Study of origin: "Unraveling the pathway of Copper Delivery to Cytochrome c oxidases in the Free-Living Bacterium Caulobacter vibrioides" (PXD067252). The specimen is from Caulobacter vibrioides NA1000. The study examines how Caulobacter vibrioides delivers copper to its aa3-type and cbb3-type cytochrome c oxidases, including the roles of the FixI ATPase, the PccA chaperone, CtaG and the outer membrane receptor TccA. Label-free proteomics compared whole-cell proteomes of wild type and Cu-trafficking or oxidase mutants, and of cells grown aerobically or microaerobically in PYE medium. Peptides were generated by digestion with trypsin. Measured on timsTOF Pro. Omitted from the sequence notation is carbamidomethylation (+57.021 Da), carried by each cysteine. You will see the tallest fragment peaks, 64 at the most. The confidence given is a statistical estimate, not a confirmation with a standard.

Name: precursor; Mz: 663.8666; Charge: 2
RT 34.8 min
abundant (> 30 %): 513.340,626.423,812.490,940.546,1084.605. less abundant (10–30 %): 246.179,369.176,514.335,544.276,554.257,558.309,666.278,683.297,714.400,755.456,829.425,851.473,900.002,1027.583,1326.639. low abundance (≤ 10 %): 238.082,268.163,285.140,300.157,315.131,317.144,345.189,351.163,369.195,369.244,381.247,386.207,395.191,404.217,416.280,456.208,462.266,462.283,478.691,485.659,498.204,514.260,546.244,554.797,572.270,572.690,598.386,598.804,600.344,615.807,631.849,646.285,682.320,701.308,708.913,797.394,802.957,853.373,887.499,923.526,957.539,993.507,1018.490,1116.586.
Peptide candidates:
1. ELGSQGQ[+0.9840]IPGLVK: 99%
Theoretical neutral mass: 1325.7191 Da; Mass error: -0.3 ppm; Cleavages seen: 9 of 12; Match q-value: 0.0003; Protein's organism: Caulobacter vibrioides
Fragment matches:
- y2, 246.179
- b3, 300.157
- internal QGQ[+0.9840], 315.131
- b4-H2O, 369.176
- internal IPGL, 381.247
- y4, 416.280
- y9-NH3^2, 462.266
- y5, 513.340
- a6, 544.276
- b6-H2O, 554.257
- b6, 572.270
- y6, 626.423
- b7-H2O, 683.297
- b7, 701.308
- y7, 755.456
- y8, 812.490
- y9-NH3, 923.526
- y9, 940.546
- y10, 1027.583
- y11, 1084.605